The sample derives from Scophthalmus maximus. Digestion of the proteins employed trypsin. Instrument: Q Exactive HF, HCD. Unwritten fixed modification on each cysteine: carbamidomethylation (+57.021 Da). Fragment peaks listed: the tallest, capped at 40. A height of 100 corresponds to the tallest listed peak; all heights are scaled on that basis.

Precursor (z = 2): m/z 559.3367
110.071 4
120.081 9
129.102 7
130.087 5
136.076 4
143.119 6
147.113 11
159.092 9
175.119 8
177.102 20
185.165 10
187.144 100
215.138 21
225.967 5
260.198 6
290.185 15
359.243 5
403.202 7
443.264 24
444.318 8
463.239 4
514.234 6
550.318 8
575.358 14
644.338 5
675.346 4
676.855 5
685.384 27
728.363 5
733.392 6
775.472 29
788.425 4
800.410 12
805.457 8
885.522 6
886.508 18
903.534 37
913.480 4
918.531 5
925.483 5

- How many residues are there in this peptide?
  Residue count: 10.

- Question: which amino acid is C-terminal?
  Lysine, K.

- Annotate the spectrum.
  147.113: y1; 260.198: y2; 444.318: y4; 575.358: y5; 775.472: y7; 903.534: y8; 215.138: b2; 129.102: y1-H2O; 130.087: y1-NH3; 885.522: y8-H2O; 886.508: y8-NH3; 443.264: y8-H2O^2+; 728.363: b7-NH3; 187.144: a2; 403.202: SIMA internal

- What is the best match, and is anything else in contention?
    TIQSIMAIIK: almost certain

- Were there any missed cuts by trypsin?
  It has none.

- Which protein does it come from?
  Guanine nucleotide-binding protein G(i) subunit alpha-2 (LOC118309080, A0A8D3BM55), residues 102 to 111 (shared; other genes: 1).

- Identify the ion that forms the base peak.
  Peak at m/z 187.144, assigned a2: the first 2 residues (TI), charge 1+, minus CO.

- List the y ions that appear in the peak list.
  y1, y2, y4, y5, y7 and y8.